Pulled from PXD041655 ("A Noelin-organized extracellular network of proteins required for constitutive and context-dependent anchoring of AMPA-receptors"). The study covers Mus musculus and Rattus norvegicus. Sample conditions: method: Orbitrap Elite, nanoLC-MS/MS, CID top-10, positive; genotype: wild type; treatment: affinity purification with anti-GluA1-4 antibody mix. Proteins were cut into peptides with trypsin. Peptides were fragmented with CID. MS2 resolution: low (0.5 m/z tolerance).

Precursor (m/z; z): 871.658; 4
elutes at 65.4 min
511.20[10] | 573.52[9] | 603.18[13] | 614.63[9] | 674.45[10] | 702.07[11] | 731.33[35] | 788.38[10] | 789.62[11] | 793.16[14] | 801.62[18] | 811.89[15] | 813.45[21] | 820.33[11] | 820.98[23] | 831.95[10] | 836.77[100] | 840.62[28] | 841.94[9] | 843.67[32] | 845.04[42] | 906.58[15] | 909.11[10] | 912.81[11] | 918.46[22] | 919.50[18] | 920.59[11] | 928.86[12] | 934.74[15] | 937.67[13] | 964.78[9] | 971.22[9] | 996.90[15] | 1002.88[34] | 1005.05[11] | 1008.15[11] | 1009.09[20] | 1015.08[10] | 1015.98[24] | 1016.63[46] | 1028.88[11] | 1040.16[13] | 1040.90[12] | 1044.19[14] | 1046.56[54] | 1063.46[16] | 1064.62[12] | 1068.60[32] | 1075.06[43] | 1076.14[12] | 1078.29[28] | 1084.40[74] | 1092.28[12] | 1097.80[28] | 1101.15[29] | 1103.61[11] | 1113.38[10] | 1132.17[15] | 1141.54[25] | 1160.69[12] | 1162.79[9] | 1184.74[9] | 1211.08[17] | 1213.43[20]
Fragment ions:
m/z 674.45: y6
m/z 731.33: y7
m/z 1063.46: y11
m/z 836.77: y18 2+
m/z 1008.15: y21 2+
m/z 1075.06: b18 2+
m/z 1103.61: b19 2+
m/z 1132.17: b20 2+
m/z 1160.69: b21 2+
m/z 1211.08: b22 2+
m/z 1084.40: b31 3+
m/z 1046.56: b30 3+ or y11-NH3
m/z 1064.62: y11 M+1
ID: KES[Formyl]ESC[Carbamidomethyl]DC[Carbamidomethyl]LQGFQLTHSLGGGTGSGMGTLLISK
Confidence in the match: 0.25
Could also be: KESES[Formyl]C[Carbamidomethyl]DC[Carbamidomethyl]LQGFQLTHSLGGGTGSGMGTLLISK, probability 0.25; [Formyl]-KESESC[Carbamidomethyl]DC[Carbamidomethyl]LQGFQLTHSLGGGTGSGMGTLLISK, probability 0.10; K[Formyl]ESESC[Carbamidomethyl]DC[Carbamidomethyl]LQGFQLTHSLGGGTGSGMGTLLISK, probability 0.10